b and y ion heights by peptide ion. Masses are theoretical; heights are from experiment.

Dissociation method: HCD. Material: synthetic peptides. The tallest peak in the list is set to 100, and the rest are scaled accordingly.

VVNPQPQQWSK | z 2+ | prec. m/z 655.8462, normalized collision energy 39
147.113	7	y1+
199.144	38	b2+
234.145	13	y2+
313.187	10	b3+
387.201	5	y6++
420.224	17	y3+
451.230	4	y7++
499.756	2	y8++
548.283	17	y4+
676.341	7	y5+
773.394	100	y6+
901.453	2	y7+
998.505	15	y8+
1112.548	2	y9+

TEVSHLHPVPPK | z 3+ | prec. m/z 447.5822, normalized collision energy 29
147.113	5	y1+
231.098	43	b2+
244.166	12	y2+
269.173	10	y5++
330.166	3	b3+
337.703	2	y6++
341.218	100	y3+
402.704	6	b7++
440.287	2	y4+
451.230	2	b8++
462.774	10	y8++
500.764	14	b9++
506.290	26	y9++
537.340	12	y5+
549.291	3	b10++
554.257	2	b5+
555.825	57	y10++
620.346	10	y11++
667.341	4	b6+
674.398	5	y6+
787.482	4	y7+
804.400	6	b7+
1000.521	3	b9+

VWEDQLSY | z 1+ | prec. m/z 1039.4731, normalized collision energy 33
182.081	7	y1+
269.113	12	y2+
286.155	100	b2+
382.197	5	y3+
415.198	29	b3+
510.256	8	y4+
530.225	32	b4+
658.283	31	b5+
754.325	4	y6+
771.367	25	b6+
858.399	4	b7+

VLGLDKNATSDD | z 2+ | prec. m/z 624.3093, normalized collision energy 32
134.045	18	y1+
213.160	65	b2+
249.072	36	y2+
270.181	28	b3+
336.104	12	y3+
437.151	6	y4+
498.292	5	b5+
574.775	5	y11++
622.231	4	y6+
750.326	11	y7+
811.467	8	b8+
865.353	27	y8+
912.515	7	b9+
978.437	8	y9+
1035.459	100	y10+
1148.543	9	y11+

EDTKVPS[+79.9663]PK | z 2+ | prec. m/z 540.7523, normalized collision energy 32
147.113	22	y1+
244.166	100	y2+
245.077	34	b2+
346.124	9	b3+
368.194	5	y6++
411.164	5	y3+
418.717	34	y7++
476.231	8	y8++
508.217	57	y4+
573.288	48	b5+
607.285	49	y5+
735.380	14	y6+
836.428	28	y7+